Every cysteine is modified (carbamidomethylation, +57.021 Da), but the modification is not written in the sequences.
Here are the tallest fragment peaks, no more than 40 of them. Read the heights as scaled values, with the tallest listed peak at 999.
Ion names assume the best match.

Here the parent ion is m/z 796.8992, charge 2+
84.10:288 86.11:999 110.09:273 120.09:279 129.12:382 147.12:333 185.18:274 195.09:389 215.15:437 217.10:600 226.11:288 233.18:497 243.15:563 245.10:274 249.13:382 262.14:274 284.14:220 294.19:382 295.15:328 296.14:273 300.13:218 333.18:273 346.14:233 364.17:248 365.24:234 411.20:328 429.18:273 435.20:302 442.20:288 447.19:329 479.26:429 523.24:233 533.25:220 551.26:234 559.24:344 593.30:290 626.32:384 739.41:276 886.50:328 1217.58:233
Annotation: y1 at 147.12, y2 at 294.19, y3 at 365.24, y4 at 479.26, y5 at 626.32, y6 at 739.41, y7 at 886.50, b2 at 243.15, y1-H2O at 129.12, b2-NH3 at 226.11, b4-NH3 at 442.20, a2 at 215.15, immonium F at 120.09
Proposed sequence: IETDTFFLFNAFK, probability 99%
Mods: none
Molecular formula: C78H109N15O21
Monoisotopic mass: 1591.7922 Da
Cleavages seen: 8 of 12
Observed mass: 1591.784 Da
Residues whose order the peaks leave open: I1-E2, T3-F6

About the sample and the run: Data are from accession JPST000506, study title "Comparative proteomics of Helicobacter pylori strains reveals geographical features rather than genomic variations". Sample details: organism: Helicobacter pylori. Proteolytic enzyme: trypsin. Low-resolution MS/MS; allow 0.5 m/z on fragment masses.